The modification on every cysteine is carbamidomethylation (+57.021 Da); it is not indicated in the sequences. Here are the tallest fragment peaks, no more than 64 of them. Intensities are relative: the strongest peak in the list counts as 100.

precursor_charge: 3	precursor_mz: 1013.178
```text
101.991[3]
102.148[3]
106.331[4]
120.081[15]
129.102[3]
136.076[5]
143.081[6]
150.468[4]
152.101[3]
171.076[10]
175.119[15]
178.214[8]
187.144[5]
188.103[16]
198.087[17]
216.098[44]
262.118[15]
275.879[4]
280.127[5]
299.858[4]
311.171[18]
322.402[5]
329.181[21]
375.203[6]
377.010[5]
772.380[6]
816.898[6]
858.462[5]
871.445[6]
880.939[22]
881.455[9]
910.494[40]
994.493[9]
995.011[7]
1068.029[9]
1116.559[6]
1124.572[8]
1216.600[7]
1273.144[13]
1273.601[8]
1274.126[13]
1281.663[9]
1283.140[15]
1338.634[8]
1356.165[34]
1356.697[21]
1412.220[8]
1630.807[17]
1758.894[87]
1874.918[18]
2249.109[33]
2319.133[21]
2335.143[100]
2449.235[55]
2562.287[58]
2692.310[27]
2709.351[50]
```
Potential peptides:
- NTLFNLSNFLDKSGLQGYDMSTFIRR, 0.90
Modified residues: none
Chemical formula: C135H209N37O41S
Calculated monoisotopic mass: 3036.5127 Da
Share of listed intensity explained: 60%
Bond coverage: 10 of 25
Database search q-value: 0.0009
Peak identities: 120.081 Imm-F, 136.076 Imm-Y, 175.119 y(1), 188.103 a(2), 198.087 b(2)-H2O, 216.098 b(2), 262.118 int(FN), 311.171 b(3)-H2O, 329.181 b(3), 375.203 int(LFN), 772.380 y(13)++, 871.445 y(15)-NH3++, 910.494 y(7), 1124.572 y(19)++, 1273.144 y(22)-NH3++, 1281.663 y(22)++, 1630.807 y(14), 1758.894 y(15), 2335.143 y(20), 2562.287 y(22), 2692.310 y(23)-NH3, 2709.351 y(23)

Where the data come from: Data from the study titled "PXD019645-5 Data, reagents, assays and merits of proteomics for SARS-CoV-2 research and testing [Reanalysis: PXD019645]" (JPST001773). enzyme=trypsin. Data acquired on Orbitrap Fusion Lumos.